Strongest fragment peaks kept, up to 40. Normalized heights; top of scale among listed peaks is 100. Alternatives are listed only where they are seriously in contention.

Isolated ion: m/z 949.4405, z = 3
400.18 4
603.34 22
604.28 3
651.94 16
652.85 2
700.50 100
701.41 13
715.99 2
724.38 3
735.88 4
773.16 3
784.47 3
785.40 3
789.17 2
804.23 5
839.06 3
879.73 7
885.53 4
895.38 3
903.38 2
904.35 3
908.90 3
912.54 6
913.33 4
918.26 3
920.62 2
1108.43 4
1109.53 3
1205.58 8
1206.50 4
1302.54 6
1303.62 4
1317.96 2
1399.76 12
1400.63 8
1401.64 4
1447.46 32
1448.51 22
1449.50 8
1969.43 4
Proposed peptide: MFHQGM[Oxidation]QYSSYAPPPPVQQQQPQR [low, 50%] or M[Oxidation]FHQGMQYSSYAPPPPVQQQQPQR [low, 40%]
Positional isomers that this scan does not fully resolve.
Source protein: Uncharacterized protein (TCDM_00495, V5BBT3); Protein positions: 274-297; Protein's organism: Trypanosoma cruzi; Observed mass: 2845.300 Da
Peaks accounted for for the leading candidate:
400.18 4 y3
603.34 22 y10++
604.28 3 ?
651.94 16 y11++
652.85 2 ?
700.50 100 y12++
701.41 13 ?
715.99 2 ?
724.38 3 b12++
735.88 4 y13++
773.16 3 b13++
784.47 3 y6
785.40 3 ?
789.17 2 ?
804.23 5 ?
839.06 3 ?
879.73 7 ?
885.53 4 ?
895.38 3 ?
903.38 2 ?
904.35 3 y16++
908.90 3 ?
912.54 6 y7
913.33 4 ?
918.26 3 b16++
920.62 2 ?
1108.43 4 ?
1109.53 3 ?
1205.58 8 y10
1206.50 4 y10 isotope
1302.54 6 y11
1303.62 4 y11 isotope
1317.96 2 ?
1399.76 12 y12
1400.63 8 y12 isotope
1401.64 4 ?
1447.46 32 b12
1448.51 22 b12 isotope
1449.50 8 ?
1969.43 4 ?

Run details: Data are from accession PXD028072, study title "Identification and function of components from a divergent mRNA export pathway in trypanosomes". Sample source (organism): Trypanosoma cruzi Dm28c. Recorded for this sample: strain: Dm28c; treatment: pull-down bait TcSub2. Protease for the digest: trypsin. Acquisition instrument: LTQ Orbitrap XL ETD. Fragment tolerance: 0.5 m/z.